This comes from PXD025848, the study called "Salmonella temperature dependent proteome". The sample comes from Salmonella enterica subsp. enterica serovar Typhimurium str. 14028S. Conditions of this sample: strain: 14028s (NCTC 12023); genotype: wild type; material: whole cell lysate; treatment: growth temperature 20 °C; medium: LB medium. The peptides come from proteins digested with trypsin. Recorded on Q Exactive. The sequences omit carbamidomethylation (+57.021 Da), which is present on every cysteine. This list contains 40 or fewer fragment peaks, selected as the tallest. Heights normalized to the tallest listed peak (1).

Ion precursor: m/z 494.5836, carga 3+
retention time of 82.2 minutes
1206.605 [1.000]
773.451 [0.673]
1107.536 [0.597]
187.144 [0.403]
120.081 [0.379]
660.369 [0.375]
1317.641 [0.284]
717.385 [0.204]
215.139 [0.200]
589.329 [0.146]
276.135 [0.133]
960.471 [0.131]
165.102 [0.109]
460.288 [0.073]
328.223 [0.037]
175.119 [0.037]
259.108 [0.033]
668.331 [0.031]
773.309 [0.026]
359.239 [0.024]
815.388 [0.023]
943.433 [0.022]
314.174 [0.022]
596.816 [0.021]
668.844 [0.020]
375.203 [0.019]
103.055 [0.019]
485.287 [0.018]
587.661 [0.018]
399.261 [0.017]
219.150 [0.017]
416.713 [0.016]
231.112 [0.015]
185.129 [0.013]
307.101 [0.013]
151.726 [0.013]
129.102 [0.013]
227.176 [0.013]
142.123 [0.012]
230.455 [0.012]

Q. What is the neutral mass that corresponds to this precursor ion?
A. 1480.729 Da; that is (m/z − 1.00728) times 3.

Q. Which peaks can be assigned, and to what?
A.
175.12 → y1
717.39 → y6
416.71 → y7 2+
960.47 → y9
1107.54 → y10
1206.61 → y11
276.14 → b2
375.20 → b3
815.39 → y7-NH3
943.43 → y9-NH3
1317.64 → y12-NH3
259.11 → b2-NH3
120.08 → imm. F

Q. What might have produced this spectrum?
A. FQVFGADAMRSPR
Assignment confidence: 99%
Probable co-eluting peptide: TLLAETLAR/2 at m/z 494.30, with b2 215.14, b3 328.22, y3 359.24, b4 399.26, y4 460.29, y5 589.33, y6 660.37, y7 773.45